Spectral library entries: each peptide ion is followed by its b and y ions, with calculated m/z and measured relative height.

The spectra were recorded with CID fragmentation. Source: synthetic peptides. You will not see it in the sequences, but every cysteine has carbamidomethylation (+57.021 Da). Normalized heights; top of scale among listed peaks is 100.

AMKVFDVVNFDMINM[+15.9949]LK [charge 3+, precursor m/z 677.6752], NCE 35
203.085 / 2 <b2>
204.120 / 1 <y3²⁺>
260.197 / 17 <y2>
261.141 / 6 <y4²⁺>
289.162 / 2 <b5²⁺>
317.683 / 1 <y5²⁺>
331.180 / 7 <b3>
346.675 / 2 <b6²⁺>
383.204 / 6 <y6²⁺>
396.210 / 7 <b7²⁺>
407.232 / 22 <y3>
430.248 / 8 <b4>
440.717 / 14 <y7²⁺>
445.744 / 26 <b8²⁺>
502.765 / 35 <b9²⁺>
514.251 / 43 <y8²⁺>
521.275 / 48 <y4>
571.273 / 81 <y9²⁺>
576.299 / 46 <b10²⁺>
577.317 / 20 <b5>
620.807 / 42 <y10²⁺>
633.813 / 50 <b11²⁺>
634.359 / 76 <y5>
670.341 / 12 <y11²⁺>
692.344 / 33 <b6>
699.333 / 15 <b12²⁺>
755.875 / 34 <b13²⁺>
765.400 / 42 <y6>
791.412 / 66 <b7>
801.389 / 11 <y13²⁺>
812.897 / 16 <b14²⁺>
850.923 / 7 <y14²⁺>
880.427 / 71 <y7>
886.414 / 59 <b15²⁺>
890.480 / 70 <b8>
914.970 / 10 <y15²⁺>
942.956 / 100 <b16²⁺>
980.491 / 4 <y16²⁺>
1004.523 / 25 <b9>
1027.495 / 25 <y8>
1141.538 / 26 <y9>
1151.592 / 6 <b10>
1240.606 / 3 <y10>
1266.619 / 4 <b11>
1397.659 / 1 <b12>

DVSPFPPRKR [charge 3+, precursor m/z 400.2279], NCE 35
152.111 / 1 <y2²⁺>
175.119 / 3 <y1>
215.103 / 16 <b2>
230.161 / 1 <y3²⁺>
278.688 / 1 <y4²⁺>
302.135 / 7 <b3>
303.214 / 1 <y2>
327.214 / 2 <y5²⁺>
399.187 / 1 <b4>
400.748 / 1 <y6²⁺>
448.735 / 1 <b8²⁺>
449.275 / 40 <y7²⁺>
459.315 / 1 <y3>
492.791 / 100 <y8²⁺>
542.325 / 1 <y9²⁺>
546.256 / 1 <b5>
556.368 / 1 <y4>
643.309 / 1 <b6>
653.421 / 1 <y5>
740.361 / 1 <b7>
800.489 / 1 <y6>
897.542 / 1 <y7>

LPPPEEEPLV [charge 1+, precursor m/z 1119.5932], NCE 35
328.223 / 1 <y3>
457.266 / 1 <y4>
534.292 / 3 <b5>
586.308 / 1 <y5>
663.335 / 4 <b6>
792.377 / 44 <b7>
812.404 / 4 <y7>
889.430 / 7 <b8>
909.456 / 100 <y8>
1002.514 / 28 <b9>
1006.509 / 42 <y9>

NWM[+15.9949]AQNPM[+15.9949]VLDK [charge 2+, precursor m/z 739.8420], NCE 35
262.140 / 15 <y2>
301.130 / 19 <b2>
359.694 / 1 <y6²⁺>
375.224 / 32 <y3>
448.165 / 26 <b3>
474.292 / 14 <y4>
480.745 / 1 <y8²⁺>
516.263 / 2 <y9²⁺>
519.202 / 20 <b4>
589.781 / 18 <y10²⁺>
621.328 / 3 <y5>
647.261 / 34 <b5>
682.820 / 33 <y11²⁺>
718.380 / 100 <y6>
761.304 / 37 <b6>
832.423 / 68 <y7>
858.356 / 2 <b7>
960.482 / 33 <y8>
1005.392 / 7 <b8>
1031.519 / 67 <y9>
1104.460 / 36 <b9>
1178.554 / 54 <y10>
1217.544 / 28 <b10>
1332.571 / 14 <b11>

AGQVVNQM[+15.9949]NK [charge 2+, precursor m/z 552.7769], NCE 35
257.124 / 32 <b3>
261.156 / 6 <y2>
356.193 / 35 <b4>
375.184 / 2 <y6²⁺>
408.191 / 16 <y3>
424.718 / 1 <y7²⁺>
455.261 / 45 <b5>
488.748 / 22 <y8²⁺>
517.258 / 12 <y9²⁺>
536.250 / 24 <y4>
569.304 / 5 <b6>
650.293 / 100 <y5>
697.363 / 7 <b7>
749.361 / 94 <y6>
844.398 / 5 <b8>
848.429 / 40 <y7>
958.441 / 9 <b9>
976.488 / 1 <y8>
1033.510 / 1 <y9>

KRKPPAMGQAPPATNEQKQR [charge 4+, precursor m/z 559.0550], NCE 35
175.119 / 3 <y1>
187.115 / 1 <y4³⁺>
203.139 / 1 <b5³⁺>
207.153 / 1 <b3²⁺>
216.140 / 1 <y3²⁺>
226.818 / 1 <b6³⁺>
230.129 / 1 <y5³⁺>
255.679 / 1 <b4²⁺>
268.144 / 1 <y6³⁺>
270.499 / 1 <b7³⁺>
280.169 / 2 <y4²⁺>
285.203 / 2 <b2>
303.178 / 6 <y2>
304.206 / 2 <b5²⁺>
325.505 / 2 <y8³⁺>
332.192 / 1 <b9³⁺>
339.724 / 8 <b6²⁺>
344.690 / 1 <y5²⁺>
357.856 / 2 <y9³⁺>
388.222 / 4 <b11³⁺>
390.207 / 13 <y10³⁺>
401.712 / 5 <y6²⁺>
405.244 / 22 <b7²⁺>
413.298 / 3 <b3>
420.573 / 2 <b12³⁺>
431.272 / 11 <y3>
433.755 / 6 <b8²⁺>
444.252 / 1 <b13³⁺>
452.236 / 10 <y7²⁺>
456.572 / 1 <y12³⁺>
475.580 / 1 <y13³⁺>
477.934 / 4 <b14³⁺>
497.784 / 15 <b9²⁺>
515.949 / 8 <b15³⁺>
519.260 / 12 <y14³⁺>
533.303 / 90 <b10²⁺>
536.281 / 24 <y9²⁺>
558.963 / 1 <b16³⁺>
575.290 / 1 <y16³⁺>
581.829 / 7 <b11²⁺>
584.807 / 100 <y10²⁺>
601.649 / 3 <b17³⁺>
607.641 / 8 <y17³⁺>
620.326 / 32 <y11²⁺>
630.356 / 3 <b12²⁺>
644.348 / 3 <b18³⁺>
650.339 / 5 <y18³⁺>
665.874 / 16 <b13²⁺>
678.441 / 5 <b6>
684.355 / 5 <y12²⁺>
687.034 / 19 <b19³⁺>
688.374 / 14 <y5>
702.373 / 4 <y19³⁺>
712.866 / 28 <y13²⁺>
716.398 / 6 <b14²⁺>
773.420 / 15 <b15²⁺>
778.386 / 11 <y14²⁺>
802.417 / 8 <y6>
809.481 / 3 <b7>
837.941 / 9 <b16²⁺>
862.431 / 2 <y16²⁺>
866.503 / 2 <b8>
901.970 / 4 <b17²⁺>
903.464 / 5 <y7>
910.957 / 1 <y17²⁺>
966.018 / 1 <b18²⁺>
974.501 / 2 <y8>
994.561 / 1 <b9>
1065.599 / 4 <b10>
1071.554 / 4 <y9>
1162.651 / 1 <b11>
1168.607 / 2 <y10>
1239.644 / 1 <y11>
1259.704 / 1 <b12>
1367.703 / 1 <y12>

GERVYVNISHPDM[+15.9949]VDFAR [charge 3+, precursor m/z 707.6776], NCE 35
246.156 / 1 <y2>
303.156 / 1 <b5²⁺>
304.164 / 1 <y5²⁺>
343.172 / 2 <b3>
393.224 / 33 <y3>
435.195 / 1 <y7²⁺>
466.253 / 4 <b8²⁺>
483.721 / 24 <y8²⁺>
508.251 / 6 <y4>
509.769 / 5 <b9²⁺>
552.251 / 16 <y9²⁺>
578.299 / 36 <b10²⁺>
595.767 / 6 <y10²⁺>
605.304 / 4 <b5>
607.320 / 15 <y5>
626.825 / 3 <b11²⁺>
652.309 / 5 <y11²⁺>
684.339 / 28 <b12²⁺>
754.355 / 13 <y6>
757.856 / 5 <b13²⁺>
758.864 / 4 <y13²⁺>
807.391 / 5 <b14²⁺>
818.416 / 13 <b7>
840.396 / 8 <y14²⁺>
864.904 / 65 <b15²⁺>
869.382 / 7 <y7>
889.930 / 9 <y15²⁺>
931.500 / 22 <b8>
938.438 / 9 <b16²⁺>
966.435 / 100 <y8>
973.957 / 7 <b17²⁺>
1018.532 / 46 <b9>
1032.502 / 1 <y17²⁺>
1103.494 / 6 <y9>
1155.591 / 28 <b10>
1190.526 / 4 <y10>
1252.643 / 1 <b11>
1303.610 / 1 <y11>
1367.670 / 1 <b12>
1679.785 / 1 <y14>